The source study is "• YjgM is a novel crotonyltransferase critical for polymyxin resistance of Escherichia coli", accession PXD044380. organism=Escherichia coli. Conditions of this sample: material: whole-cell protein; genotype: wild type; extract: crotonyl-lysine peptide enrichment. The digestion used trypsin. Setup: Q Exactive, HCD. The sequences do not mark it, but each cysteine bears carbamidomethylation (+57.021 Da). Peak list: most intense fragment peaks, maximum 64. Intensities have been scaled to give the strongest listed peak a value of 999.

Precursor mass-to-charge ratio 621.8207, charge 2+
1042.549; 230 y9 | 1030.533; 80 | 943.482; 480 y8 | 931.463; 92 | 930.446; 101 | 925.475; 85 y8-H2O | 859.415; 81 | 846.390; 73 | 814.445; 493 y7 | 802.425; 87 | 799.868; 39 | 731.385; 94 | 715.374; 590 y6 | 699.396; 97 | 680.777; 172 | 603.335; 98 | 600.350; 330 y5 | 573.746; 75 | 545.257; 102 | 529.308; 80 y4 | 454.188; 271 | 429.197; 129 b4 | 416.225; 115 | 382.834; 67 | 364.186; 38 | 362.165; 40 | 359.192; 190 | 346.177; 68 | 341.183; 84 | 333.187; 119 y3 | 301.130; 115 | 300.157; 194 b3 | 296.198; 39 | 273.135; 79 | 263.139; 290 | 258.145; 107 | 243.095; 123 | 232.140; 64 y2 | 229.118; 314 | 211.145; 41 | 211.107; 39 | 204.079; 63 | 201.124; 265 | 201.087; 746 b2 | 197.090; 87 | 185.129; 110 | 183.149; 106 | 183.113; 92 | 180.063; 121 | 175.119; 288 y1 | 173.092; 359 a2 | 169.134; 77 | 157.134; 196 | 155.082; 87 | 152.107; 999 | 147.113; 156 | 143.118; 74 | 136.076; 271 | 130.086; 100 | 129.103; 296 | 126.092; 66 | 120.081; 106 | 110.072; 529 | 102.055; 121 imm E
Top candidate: AEVEVDAK[+68.0262]TGR
Confidence: firm, 99%
Next best: none
Formula: C52H87N15O20 | Mass error: +1.3 ppm | Share of listed intensity explained: 38% | Backbone bonds with an ion: 9 of 10 | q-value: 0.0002 | Protein: DNA gyrase subunit A (gyrA, P0AES4) | Residues: 246-256 | Precursor neutral mass: 1241.627 Da | Order not fixed by the main ion series: A1-E2